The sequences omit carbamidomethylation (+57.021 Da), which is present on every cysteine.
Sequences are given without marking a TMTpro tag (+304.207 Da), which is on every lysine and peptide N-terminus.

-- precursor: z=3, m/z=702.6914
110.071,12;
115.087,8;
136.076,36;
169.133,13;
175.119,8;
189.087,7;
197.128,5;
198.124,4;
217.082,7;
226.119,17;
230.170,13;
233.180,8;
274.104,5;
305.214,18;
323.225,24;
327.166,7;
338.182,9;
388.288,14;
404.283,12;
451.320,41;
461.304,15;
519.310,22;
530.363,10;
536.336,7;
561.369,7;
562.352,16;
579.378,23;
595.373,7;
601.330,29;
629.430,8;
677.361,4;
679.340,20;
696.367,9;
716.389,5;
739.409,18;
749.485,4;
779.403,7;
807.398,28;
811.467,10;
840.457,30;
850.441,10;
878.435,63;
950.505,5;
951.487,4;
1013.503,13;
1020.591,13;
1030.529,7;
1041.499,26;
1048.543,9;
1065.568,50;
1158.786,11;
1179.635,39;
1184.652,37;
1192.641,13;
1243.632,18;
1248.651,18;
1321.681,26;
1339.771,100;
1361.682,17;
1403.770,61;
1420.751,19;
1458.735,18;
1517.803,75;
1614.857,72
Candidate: VDCQAYPQTCQK
Confidence: near certain, 99%
Mods: only the fixed ones | Molecular formula: C77[13C]14H146N20[15N]4O28S2 | Monoisotopic mass: 2105.0531 Da | Error: -0.3 ppm | Matched intensity: 36% | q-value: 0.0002 | Organism: Rattus norvegicus | Observed mass: 2105.052 Da | Residues whose order the peaks leave open: P7-Q8
Peak labels:
  136.076 Imm-Y
  305.214 cleaved tag
  327.166 int(PQT)
  404.283 b1+
  451.320 y1+
  519.310 b2+
  561.369 y2-H2O+
  562.352 y2-NH3+
  579.378 y2+
  679.340 b3+
  739.409 y3+
  779.403 a4+
  807.398 b4+
  840.457 y4+
  850.441 a5+
  878.435 b5+
  950.505 y5-H2O+
  951.487 y5-NH3+
  1013.503 a6+
  1041.499 b6+
  1048.543 y6-NH3+
  1065.568 y6+

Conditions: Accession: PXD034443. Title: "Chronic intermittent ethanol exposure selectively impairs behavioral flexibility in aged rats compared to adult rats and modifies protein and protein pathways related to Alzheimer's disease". The sample is from Rattus norvegicus. Sample details: material: hippocampus; time: young adult (8 weeks old at start); tmt mix: ethanol gavage and water gavage rats; fraction: 24. The proteins had been digested by trypsin. The spectra were recorded on Q Exactive HF.